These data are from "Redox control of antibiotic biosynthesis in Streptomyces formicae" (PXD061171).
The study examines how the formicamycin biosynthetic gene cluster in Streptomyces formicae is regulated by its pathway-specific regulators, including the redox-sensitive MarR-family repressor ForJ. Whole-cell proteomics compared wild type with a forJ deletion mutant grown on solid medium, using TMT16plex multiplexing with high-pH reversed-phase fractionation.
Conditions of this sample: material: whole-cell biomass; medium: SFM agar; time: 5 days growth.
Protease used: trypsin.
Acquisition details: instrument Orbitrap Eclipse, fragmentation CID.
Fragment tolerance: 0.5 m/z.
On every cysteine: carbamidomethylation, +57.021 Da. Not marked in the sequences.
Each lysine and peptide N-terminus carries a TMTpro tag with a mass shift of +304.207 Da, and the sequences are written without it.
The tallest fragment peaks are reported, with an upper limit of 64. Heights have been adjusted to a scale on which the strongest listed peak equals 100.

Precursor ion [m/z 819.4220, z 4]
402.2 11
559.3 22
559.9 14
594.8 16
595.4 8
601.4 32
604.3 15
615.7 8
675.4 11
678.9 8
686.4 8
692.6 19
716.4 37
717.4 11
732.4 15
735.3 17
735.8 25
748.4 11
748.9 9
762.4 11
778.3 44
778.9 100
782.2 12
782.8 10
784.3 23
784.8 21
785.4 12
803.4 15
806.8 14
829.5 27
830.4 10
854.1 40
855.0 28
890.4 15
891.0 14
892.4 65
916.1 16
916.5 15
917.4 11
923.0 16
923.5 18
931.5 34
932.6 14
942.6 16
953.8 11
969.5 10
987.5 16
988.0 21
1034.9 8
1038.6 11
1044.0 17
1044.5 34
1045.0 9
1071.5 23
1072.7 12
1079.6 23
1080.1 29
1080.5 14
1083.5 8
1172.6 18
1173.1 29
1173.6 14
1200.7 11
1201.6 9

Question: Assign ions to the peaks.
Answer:
m/z 601.4: y5
m/z 716.4: y6 +D
m/z 829.5: y7 +L
m/z 942.6: y8 +L
m/z 1071.5: y9 +E
m/z 1200.7: y10 +E
m/z 748.4: y13++ +ASH
m/z 923.0: y16++ +HPD
m/z 615.7: y16+++
m/z 988.0: y17++ +E
m/z 1044.5: y18++ +L
m/z 1079.6: y19++ +A
m/z 1173.1: y20++ +W
m/z 604.3: b3 +EVA
m/z 675.4: b4 +A
m/z 732.4: b5 +G
m/z 803.4: b6 +A
m/z 931.5: b7 +Q
m/z 890.4: b14++
m/z 969.5: b16++ +AS
m/z 778.3: b19+++ +HEE
m/z 892.4: b22+++ +LLD
m/z 854.1: b21+++ or y15++
m/z 717.4: y6 13C
m/z 830.4: y7 13C
m/z 932.6: b7 13C
m/z 1072.7: y9 13C
m/z 1201.6: y10 13C

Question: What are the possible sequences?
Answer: EVAAGAQWALEHPDASHEELLDALIER
ID confidence: 99%
Could also be: none in contention

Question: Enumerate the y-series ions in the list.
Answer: y5, y6, y7, y8, y9, y10, y13, y16, y17, y18, y19 and y20.